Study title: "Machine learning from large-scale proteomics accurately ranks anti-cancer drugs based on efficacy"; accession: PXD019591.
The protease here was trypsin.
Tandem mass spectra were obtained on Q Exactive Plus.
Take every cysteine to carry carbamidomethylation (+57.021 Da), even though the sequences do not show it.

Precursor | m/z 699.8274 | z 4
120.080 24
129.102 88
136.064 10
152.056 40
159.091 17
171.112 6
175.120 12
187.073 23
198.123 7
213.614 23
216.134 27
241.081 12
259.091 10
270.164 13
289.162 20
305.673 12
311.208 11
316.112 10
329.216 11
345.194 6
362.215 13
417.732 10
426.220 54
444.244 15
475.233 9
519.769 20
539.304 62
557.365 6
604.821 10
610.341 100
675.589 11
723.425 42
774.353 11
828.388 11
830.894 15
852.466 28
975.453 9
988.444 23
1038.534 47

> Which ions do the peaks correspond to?
175.12 (y1 +R), 289.16 (y2 +N), 426.22 (y3 +H), 213.61 (y3++), 539.30 (y4 +I), 610.34 (y5 +A), 305.67 (y5++), 723.43 (y6 +L), 362.22 (y6++), 852.47 (y7 +E), 1038.53 (y9 +GE), 519.77 (y9++), 604.82 (y11++ +GI), 216.13 (b2 +SK), 329.22 (b3 +L), 444.24 (b4 +D), 417.73 (y7-H2O++), 198.12 (b2-H2O), 311.21 (b3-H2O), 828.39 (b7-H3PO4), 975.45 (b8-H3PO4), 774.35 (b13-H3PO4++), 830.89 (b14-H3PO4++), 988.44 (b17-H3PO4++), 171.11 (int. GI), 241.08 (int. EE-H2O), 259.09 (int. EE), 316.11 (int. EEG), 120.08 (imm. F), 159.09 (imm. W)

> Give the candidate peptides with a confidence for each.
SKLDWES(+79.97)FKEEEGIGEELAIHNR (firm, 98%)

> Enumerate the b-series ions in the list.
b2, b3 and b4.

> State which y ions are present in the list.
y1, y2, y3, y4, y5, y6, y7, y9 and y11.

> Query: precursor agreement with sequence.
The calculated value is m/z 699.8274, and the resulting error is 0.0 ppm.